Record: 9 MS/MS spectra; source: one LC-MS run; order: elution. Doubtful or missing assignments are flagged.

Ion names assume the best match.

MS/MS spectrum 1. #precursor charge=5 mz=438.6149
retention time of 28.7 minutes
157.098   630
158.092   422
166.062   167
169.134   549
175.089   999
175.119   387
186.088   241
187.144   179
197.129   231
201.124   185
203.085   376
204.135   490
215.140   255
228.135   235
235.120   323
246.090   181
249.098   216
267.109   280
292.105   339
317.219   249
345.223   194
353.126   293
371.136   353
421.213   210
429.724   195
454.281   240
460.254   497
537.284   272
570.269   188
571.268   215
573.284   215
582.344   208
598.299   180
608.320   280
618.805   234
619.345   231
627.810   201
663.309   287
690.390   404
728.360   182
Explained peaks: 204.135 [y2 +GK], 317.219 [y3 +I], 454.281 [y4 +H], 582.344 [y5 +Q], 627.810 [y12 2+], 157.098 [b2 +GV], 228.135 [b3 +A], 570.269 [b6 +MNP]
Leading candidate: GVAMNPVEHPHGGGNH(ox)QHIGK
Confidence: 0.10
Competing matches: GVAMNPVEHPH(ox)GGGNHQHIGK (prob. 0.10); GVAMNPVEHP(ox)HGGGNHQHIGK (prob. 0.05); GVAM(ox)NPVEHPHGGGNHQHIGK (prob. 0.05); something unlisted (prob. 0.70)

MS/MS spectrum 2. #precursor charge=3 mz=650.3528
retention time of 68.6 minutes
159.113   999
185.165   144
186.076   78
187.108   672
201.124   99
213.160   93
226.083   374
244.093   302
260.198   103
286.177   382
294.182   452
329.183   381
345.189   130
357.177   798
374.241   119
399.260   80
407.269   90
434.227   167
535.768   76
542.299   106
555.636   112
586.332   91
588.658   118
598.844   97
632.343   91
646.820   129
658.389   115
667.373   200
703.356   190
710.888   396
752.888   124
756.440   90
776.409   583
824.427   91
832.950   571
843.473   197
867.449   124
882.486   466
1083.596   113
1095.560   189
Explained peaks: none made
Leading candidate: not identified

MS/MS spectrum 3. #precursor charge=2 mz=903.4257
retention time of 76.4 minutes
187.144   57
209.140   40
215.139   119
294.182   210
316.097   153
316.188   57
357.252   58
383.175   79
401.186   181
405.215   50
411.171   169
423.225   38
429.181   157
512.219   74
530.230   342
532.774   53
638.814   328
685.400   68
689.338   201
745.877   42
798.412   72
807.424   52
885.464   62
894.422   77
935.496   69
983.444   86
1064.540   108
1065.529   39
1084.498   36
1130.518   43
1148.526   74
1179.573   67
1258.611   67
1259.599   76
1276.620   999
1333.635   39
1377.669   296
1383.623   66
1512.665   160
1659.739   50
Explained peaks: 294.182 [y2 +FK], 423.225 [y3 +E], 935.496 [y7], 1064.540 [y8 +E], 532.774 [y8 2+], 1179.573 [y9 +D], 1276.620 [y10 +P], 638.814 [y10 2+], 1377.669 [y11 +T], 689.338 [y11 2+], 745.877 [y12 2+ +I], 316.097 [b3 +C(pyrocam)AT], 429.181 [b4 +I], 530.230 [b5 +T], 1383.623 [b12], 1512.665 [b13 +E], 1659.739 [b14 +F], 405.215 [y3-H2O], 1258.611 [y10-H2O], 1259.599 [y10-NH3], 411.171 [b4-H2O], 512.219 [b5-H2O], 401.186 [a4], 894.422 [precursor-H2O 2+], 187.144 [int TI-CO], 215.139 [int TI], 316.188 [int TIT]
Leading candidate: C(pyrocam)ATITPDEQRVEEFK
Confidence: 0.70
Competing matches: something unlisted (prob. 0.30)

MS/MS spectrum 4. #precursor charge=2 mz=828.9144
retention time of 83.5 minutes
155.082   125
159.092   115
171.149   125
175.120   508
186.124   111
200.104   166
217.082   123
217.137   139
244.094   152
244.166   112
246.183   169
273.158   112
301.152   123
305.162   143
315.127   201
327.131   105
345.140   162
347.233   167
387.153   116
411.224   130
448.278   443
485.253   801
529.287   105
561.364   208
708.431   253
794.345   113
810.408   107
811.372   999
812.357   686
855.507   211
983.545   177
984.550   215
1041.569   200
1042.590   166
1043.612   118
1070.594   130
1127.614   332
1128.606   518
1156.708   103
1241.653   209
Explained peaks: 246.183 [y2 +VK], 347.233 [y3 +T], 448.278 [y4 +T], 561.364 [y5 +I], 708.431 [y6 +F], 855.507 [y7 +F], 1070.594 [y9 +SQ], 1127.614 [y10 +G], 1241.653 [y11 +N], 200.104 [b3 +AGA], 315.127 [b4 +D], 244.094 [int GAD], 345.140 [int GADT]
Leading candidate: AGADTNGSQFFITTVK
Confidence: 0.99

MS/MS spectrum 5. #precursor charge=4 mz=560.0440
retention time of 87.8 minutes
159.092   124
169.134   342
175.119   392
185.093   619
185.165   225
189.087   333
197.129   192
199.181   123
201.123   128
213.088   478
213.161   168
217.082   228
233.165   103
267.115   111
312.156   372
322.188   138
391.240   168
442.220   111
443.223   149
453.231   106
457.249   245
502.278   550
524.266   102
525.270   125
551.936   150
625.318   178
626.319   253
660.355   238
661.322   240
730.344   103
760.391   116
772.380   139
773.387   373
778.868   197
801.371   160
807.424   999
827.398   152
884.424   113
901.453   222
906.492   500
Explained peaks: 175.119 [y1 +R], 443.223 [y3 +HM], 730.344 [y12 2+], 778.868 [y13 2+ +P], 827.398 [y14 2+ +P], 551.936 [y14 3+], 213.161 [b2 +VL], 185.165 [a2], 159.092 [Imm-W]
Leading candidate: VLVTGLPPSGSWQDLKDHMR as its M+1 isotope
Confidence: 0.90

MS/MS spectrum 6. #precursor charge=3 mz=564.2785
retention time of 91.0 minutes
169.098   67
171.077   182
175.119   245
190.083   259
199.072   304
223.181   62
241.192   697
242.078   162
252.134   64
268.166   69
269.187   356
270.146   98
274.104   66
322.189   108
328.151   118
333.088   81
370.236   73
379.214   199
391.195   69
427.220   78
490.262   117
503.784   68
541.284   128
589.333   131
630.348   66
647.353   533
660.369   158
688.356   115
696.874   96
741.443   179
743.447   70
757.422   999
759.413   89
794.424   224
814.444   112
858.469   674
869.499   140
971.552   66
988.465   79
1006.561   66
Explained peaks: 175.119 [y1 +R], 541.284 [y5], 688.356 [y6 +F], 988.465 [y9 +NDA], 328.151 [b3 +(ac)-LGD], 427.220 [b4 +V]
Leading candidate: (ac)-LGDVYINDAFGTAHR
Confidence: 0.35
Competing matches: something unlisted (prob. 0.65)

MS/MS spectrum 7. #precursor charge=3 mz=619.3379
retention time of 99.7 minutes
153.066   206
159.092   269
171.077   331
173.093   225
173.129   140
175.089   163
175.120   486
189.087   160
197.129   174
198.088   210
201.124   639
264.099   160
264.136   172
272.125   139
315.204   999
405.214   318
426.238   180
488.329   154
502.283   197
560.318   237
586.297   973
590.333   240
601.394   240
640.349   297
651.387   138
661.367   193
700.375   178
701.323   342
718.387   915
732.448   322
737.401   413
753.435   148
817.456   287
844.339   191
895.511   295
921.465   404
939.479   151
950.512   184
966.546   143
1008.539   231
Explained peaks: 175.120 [y1 +R], 560.318 [y5], 661.367 [y6 +T], 718.387 [y7 +G], 817.456 [y8 +V], 640.349 [b5], 753.435 [b6 +L], 700.375 [y7-H2O], 950.512 [b9-H2O]
Leading candidate: (ac)-LHYLALGGTAVGTGLNTR
Confidence: 0.30
Competing matches: something unlisted (prob. 0.70)

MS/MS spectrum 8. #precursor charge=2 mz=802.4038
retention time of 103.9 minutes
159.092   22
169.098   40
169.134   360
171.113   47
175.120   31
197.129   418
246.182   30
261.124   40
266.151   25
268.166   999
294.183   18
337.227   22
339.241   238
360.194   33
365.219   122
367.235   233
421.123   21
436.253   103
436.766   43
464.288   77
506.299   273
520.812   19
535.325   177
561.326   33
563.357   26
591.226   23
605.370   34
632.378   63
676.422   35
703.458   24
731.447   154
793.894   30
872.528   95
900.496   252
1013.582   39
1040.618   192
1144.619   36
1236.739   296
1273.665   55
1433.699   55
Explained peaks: 175.120 [y1 +R], 900.496 [y7], 1013.582 [y8 +I], 1144.619 [y9 +M], 1273.665 [y10 +E], 1433.699 [y11 +C(cam)], 171.113 [b1 +(ac)-K], 591.226 [b4 +C(cam)EM], 793.894 [precursor-NH3 2+], 159.092 [Imm-W]
Leading candidate: (ac)-KC(cam)EMIPIEWVTR
Confidence: 0.35
Competing matches: K(ac)C(cam)EMIPIEWVTR (prob. 0.05); something unlisted (prob. 0.60)

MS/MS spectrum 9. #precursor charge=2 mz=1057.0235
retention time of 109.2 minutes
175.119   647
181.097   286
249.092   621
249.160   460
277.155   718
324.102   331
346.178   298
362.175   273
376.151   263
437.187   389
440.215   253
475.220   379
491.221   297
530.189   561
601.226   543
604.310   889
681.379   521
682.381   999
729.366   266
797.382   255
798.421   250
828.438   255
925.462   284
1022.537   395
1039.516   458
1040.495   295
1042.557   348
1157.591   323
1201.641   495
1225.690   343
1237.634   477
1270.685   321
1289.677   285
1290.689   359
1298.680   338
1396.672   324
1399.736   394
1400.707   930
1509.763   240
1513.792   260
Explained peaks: 925.462 [y9], 1040.495 [y10 +D], 1396.672 [y13 +N(deam)QL], 1509.763 [y14 +L], 249.092 [b2 +TM(ox)], 362.175 [b3 +L], 491.221 [b4 +E], 604.310 [b5 +L]
Leading candidate: TM(ox)LELLN(deam)QLDGFSSTADIK
Confidence: 0.85
Competing matches: TM(ox)LELLNQ(deam)LDGFSSTADIK (prob. 0.05)

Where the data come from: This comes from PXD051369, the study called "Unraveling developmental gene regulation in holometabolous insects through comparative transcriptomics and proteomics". The sample is from Bombyx mori. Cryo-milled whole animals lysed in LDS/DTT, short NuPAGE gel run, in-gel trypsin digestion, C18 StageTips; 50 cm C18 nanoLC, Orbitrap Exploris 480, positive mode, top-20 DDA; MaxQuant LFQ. Conditions of this sample: material: whole animal; time: pupa, day 3 post-pupation; stage: pupa. The protease here was trypsin. The fragmentation method was HCD, and the measurements were made on Orbitrap Exploris 480.